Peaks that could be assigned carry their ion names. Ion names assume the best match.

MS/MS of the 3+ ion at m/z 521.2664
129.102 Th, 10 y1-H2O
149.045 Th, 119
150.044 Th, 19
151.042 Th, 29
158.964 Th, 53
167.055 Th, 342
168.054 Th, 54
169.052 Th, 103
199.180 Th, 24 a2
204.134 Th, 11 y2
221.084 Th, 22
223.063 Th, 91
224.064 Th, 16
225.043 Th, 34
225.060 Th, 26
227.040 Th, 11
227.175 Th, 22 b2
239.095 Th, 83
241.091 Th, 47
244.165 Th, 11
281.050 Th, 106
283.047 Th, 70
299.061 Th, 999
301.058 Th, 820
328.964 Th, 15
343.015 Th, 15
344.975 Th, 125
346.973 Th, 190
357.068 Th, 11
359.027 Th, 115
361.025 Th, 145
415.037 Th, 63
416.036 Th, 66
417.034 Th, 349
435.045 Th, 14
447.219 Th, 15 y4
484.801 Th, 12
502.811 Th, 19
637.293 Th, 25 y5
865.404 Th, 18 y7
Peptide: ILVNEQDLW(kyn)QDGK
Probability: 40%
Other candidates: something else, 60%
Precursor neutral mass: 1560.777 Da

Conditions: The sample was prepared from Nitrososphaera viennensis EN76. Protein cleavage by trypsin. For these measurements the instrument was Q Exactive HF. Where isotope peaks gave a fragment's charge, it was converted to its singly charged m/z.